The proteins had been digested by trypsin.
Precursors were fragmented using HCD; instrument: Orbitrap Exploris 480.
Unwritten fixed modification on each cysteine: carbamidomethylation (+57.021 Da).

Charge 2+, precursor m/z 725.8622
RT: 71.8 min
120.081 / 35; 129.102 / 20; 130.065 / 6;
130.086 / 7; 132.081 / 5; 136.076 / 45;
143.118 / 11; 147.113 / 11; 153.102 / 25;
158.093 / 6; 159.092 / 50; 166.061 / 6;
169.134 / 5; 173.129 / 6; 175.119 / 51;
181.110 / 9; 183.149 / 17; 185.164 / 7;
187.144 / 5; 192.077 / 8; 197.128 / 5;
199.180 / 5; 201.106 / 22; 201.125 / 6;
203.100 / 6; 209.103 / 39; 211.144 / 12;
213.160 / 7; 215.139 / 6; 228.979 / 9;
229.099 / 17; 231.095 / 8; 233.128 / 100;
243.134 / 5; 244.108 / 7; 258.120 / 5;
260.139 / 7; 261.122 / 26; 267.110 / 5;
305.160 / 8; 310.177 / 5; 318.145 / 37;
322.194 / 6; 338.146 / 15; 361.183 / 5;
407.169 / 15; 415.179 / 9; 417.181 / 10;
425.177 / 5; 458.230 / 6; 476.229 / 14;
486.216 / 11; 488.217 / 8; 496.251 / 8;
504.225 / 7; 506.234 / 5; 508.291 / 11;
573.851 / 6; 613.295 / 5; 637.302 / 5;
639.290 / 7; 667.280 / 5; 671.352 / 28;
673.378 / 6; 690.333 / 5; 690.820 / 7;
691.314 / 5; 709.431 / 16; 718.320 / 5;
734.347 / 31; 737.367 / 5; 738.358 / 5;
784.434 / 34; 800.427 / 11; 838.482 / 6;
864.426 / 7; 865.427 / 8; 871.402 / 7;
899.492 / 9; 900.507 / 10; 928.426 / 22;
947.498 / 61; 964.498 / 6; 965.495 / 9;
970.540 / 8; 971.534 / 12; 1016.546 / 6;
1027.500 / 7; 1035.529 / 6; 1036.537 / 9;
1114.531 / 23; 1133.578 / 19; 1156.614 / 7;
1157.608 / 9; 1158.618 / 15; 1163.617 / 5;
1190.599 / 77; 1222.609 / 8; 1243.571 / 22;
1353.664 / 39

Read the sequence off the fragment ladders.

Neutral precursor mass: 1449.710 Da, from m/z 725.8622 at charge 2+.

The y-ion series, read from the C-terminus, with a start of 19.018 (water plus a proton):
y1 175.119: +156.101 = R
y ion 508.291: +333.172 = an unread stretch
y ion 671.352: +163.061 = Y
y ion 784.434: +113.082 = L/I
y ion 947.498: +163.064 = Y
y ion 1133.578: +186.080 = W
y ion 1190.599: +57.021 = G
y ion 1353.664: +163.065 = Y
Gap between the last y ion and the whole peptide (MH+): 97.05 = P

b-ion ladder, read starting at the N-terminus, from a single proton (1.007):
b2 261.122: +260.115 = a gap that could be L/I + M(+15.99), or P + Y
b3 318.145: +57.023 = G
b4 504.225: +186.080 = W

The steps fix PYGWYLY{333.172}R, where a mass stands for residues that they leave open. L = Leu or Ile.

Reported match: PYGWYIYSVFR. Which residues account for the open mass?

333.172 = SVF (calculated 333.169)
Calculated mass 1449.708 Da; observed 1449.710 Da.

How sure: secure, 99%
Ion assignments: 120.081 [imm. F] | 136.076 [imm. Y] | 158.093 [y1-NH3] | 159.092 [imm. W] | 175.119 [y1] | 233.128 [a2] | 244.108 [int. GW] | 261.122 [b2] | 305.160 [y2-NH3] | 318.145 [b3] | 407.169 [int. YGW] | 476.229 [a4] | 486.216 [b4-H2O] | 504.225 [b4] | 508.291 [y4] | 671.352 [y5] | 784.434 [y6] | 947.498 [y7] | 1133.578 [y8] | 1190.599 [y9] | 1353.664 [y10]